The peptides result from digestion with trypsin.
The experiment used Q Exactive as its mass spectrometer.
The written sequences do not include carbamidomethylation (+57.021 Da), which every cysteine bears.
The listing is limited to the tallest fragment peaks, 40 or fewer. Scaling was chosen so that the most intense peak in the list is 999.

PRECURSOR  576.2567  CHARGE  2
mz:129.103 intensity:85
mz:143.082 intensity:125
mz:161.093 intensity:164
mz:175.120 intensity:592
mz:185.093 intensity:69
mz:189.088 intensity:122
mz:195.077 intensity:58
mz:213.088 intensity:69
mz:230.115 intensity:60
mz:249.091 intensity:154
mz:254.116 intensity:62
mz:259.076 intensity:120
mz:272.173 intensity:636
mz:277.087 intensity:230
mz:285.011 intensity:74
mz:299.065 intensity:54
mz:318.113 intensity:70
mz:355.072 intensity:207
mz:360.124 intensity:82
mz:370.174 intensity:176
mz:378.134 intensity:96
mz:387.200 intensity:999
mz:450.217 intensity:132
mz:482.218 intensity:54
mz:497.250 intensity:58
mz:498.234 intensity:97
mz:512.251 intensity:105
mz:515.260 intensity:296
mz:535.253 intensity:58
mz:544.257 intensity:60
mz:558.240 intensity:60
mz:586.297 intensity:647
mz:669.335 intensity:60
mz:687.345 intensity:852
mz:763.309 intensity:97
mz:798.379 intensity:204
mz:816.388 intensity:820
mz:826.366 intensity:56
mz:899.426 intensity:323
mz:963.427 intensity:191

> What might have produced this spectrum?
STM(+15.99)ETAQPDR (prob. 99%)

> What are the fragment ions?
161.093 [a2] | 175.120 [y1] | 185.093 [internal PD-CO] | 189.088 [b2] | 213.088 [internal PD] | 249.091 [internal TM(+15.99)] | 259.076 [internal M(+15.99)E-H2O] | 277.087 [internal M(+15.99)E] | 318.113 [b3-H2O] | 360.124 [internal TM(+15.99)E-H2O] | 370.174 [y3-NH3] | 378.134 [internal TM(+15.99)E] | 387.200 [y3] | 450.217 [y8-CH4SO 2+] | 482.218 [y8 2+] | 497.250 [y4-H2O] | 498.234 [y4-NH3] | 515.260 [y4] | 544.257 [p-CH4SO 2+] | 586.297 [y5] | 669.335 [y6-H2O] | 687.345 [y6] | 798.379 [y7-H2O] | 816.388 [y7] | 899.426 [y8-CH4SO] | 963.427 [y8]